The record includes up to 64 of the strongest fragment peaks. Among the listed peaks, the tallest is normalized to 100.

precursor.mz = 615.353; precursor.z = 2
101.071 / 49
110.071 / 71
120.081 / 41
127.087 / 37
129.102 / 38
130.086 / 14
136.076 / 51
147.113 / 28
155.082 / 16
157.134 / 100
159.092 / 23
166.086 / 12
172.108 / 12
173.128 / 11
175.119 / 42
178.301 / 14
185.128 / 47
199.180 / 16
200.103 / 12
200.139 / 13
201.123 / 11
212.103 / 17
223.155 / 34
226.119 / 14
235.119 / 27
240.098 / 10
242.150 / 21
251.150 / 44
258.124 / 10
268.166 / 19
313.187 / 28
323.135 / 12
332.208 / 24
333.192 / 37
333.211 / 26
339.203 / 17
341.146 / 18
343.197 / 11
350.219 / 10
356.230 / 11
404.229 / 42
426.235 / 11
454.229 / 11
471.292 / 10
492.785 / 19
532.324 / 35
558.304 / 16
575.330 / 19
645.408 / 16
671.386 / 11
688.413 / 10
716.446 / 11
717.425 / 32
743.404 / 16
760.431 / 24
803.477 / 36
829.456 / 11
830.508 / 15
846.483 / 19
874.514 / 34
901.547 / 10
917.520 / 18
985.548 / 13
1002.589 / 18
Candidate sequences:
#1 ALQASAIK(carb)AWK (confidence 0.90)
Modified residues: carbamylation on K8 | Molecular formula: C56H92N16O15 | Matched intensity: 36% | Cleavages seen: 8 of 10 | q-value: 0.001 | Protein: Fructose-bisphosphate aldolase (O3P69_001657, A0AAW0UYP4) | Residues: 306-316 | Neutral mass: 1228.691 Da | Order taken from the database: A1-L2, S5-A6
Fragment matches: 101.071 Imm-Q, 129.102 y1-H2O, 130.086 y1-NH3, 147.113 y1, 157.134 a2, 159.092 Imm-W, 185.128 b2, 313.187 b3, 333.192 y2, 343.197 int(ASAI), 356.230 int(AIK(carb)), 404.229 y3, 454.229 b5-NH3, 558.304 y4-NH3, 575.330 y4, 671.386 y5-NH3, 688.413 y5, 829.456 y7-NH3, 846.483 y7, 917.520 y8

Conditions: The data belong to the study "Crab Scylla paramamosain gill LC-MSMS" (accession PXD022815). In terms of species, the sample is from Scylla paramamosain. Label-free proteomics of mud crab gills to study responses to low (5 ppt) and high (33 ppt) salinity compared with 25 ppt control, after 6 hours and 10 days of exposure. Three individuals per group were sampled. The protease here was trypsin. Measured on Orbitrap Fusion Lumos (HCD).